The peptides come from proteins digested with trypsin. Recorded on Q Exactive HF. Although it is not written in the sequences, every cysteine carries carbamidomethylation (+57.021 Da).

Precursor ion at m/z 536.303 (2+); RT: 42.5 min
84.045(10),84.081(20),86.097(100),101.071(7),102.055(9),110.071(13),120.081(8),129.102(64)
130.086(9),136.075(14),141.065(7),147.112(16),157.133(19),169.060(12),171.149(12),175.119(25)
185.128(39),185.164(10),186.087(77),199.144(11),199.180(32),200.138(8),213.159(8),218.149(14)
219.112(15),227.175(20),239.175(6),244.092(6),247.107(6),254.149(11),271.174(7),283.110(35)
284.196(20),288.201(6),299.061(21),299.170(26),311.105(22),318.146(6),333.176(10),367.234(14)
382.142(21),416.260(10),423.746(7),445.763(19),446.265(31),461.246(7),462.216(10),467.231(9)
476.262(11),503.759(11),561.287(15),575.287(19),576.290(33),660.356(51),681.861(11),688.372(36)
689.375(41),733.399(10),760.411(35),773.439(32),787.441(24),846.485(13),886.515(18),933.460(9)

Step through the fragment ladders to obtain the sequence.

Precursor at m/z 536.303 and 2+, hence neutral mass 1070.591 Da.

The y series is read from the C-terminus and starts from water plus a proton (19.018):
y1 147.112: +128.094 = K
y2 218.149: +71.037 = A
y3 333.176: +115.027 = D
y4 462.216: +129.040 = E
y5 561.287: +99.071 = V
y6 660.356: +99.069 = V
y7 773.439: +113.083 = L/I
y8 886.515: +113.076 = L/I
End of the y ladder to MH+: 185.08 = a gap that fits A + N, or G + Q (order open)

With a proton (1.007) as the starting point, the b ladder from the N-terminus reads:
b2 186.087: +185.080 = a gap that fits A + N, or G + Q (order open)
b3 299.170: +113.083 = L/I

The steps fix [185.080 Da]LLVVEDAK, where a mass stands for residues that they leave open. L = Leu or Ile.

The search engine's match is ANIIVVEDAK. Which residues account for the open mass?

185.080 = AN (calculated 185.080)
Calculated mass 1070.597 Da; observed 1070.591 Da.

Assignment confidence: high
Peak assignments:
- 84.05: immonium E-H2O
- 84.08: immonium K-NH3
- 86.10: immonium L/I
- 102.06: immonium E
- 129.10: y1-H2O
- 130.09: y1-NH3
- 147.11: y1
- 169.06: b2-NH3
- 186.09: b2
- 200.14: y2-H2O
- 218.15: y2
- 271.17: a3
- 299.17: b3
- 333.18: y3
- 462.22: y4
- 561.29: y5
- 660.36: y6
- 773.44: y7
- 886.52: y8
Another precursor seems to contribute: M[Oxidation]YAICGAIR, 2+, precursor 535.76. Ions: y1 175.12, y2 288.20, b2 311.11, b3 382.14, y4 416.26, y5 576.29, y6 689.38, y7 760.41